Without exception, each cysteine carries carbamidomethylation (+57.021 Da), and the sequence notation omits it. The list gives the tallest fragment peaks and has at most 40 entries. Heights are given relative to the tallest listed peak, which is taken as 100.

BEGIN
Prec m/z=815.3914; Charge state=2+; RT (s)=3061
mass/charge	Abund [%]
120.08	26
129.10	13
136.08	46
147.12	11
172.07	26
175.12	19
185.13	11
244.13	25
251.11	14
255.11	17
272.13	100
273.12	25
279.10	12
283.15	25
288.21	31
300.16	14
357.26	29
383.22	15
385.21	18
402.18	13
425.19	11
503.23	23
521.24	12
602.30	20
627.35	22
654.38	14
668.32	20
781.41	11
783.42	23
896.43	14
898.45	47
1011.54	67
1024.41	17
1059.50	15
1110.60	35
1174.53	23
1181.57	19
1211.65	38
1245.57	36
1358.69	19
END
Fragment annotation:
m/z 129.10: y1-H2O
m/z 136.08: imm Y
m/z 147.12: y1
m/z 244.13: a3
m/z 272.13: b3
m/z 300.16: internal-IAD
m/z 385.21: b4
m/z 425.19: y3
m/z 521.24: y9-H2O++
m/z 668.32: y6
m/z 781.41: y7
m/z 896.43: y8
m/z 1059.50: y9
m/z 1174.53: y10
m/z 1181.57: y11-CH4SO
m/z 1245.57: y11
Best hit: DGVIADYDITAAM[+15.9949]MK
Confidence in the match: 50%
Close rivals: DGVIADYDITAAMM[+15.9949]K, probability 50%
Same sequence; the site is what is uncertain.
Organism: Brochothrix thermosphacta
Observed mass: 1628.768 Da

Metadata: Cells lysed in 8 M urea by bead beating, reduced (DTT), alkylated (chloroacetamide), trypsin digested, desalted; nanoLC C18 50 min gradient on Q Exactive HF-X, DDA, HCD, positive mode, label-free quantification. Experimental condition: material: bacterial cells; medium: meat simulation medium; time: exponential growth phase. Peptides were produced with trypsin as the protease. The spectra come from Q Exactive HF-X, and fragmentation was by HCD.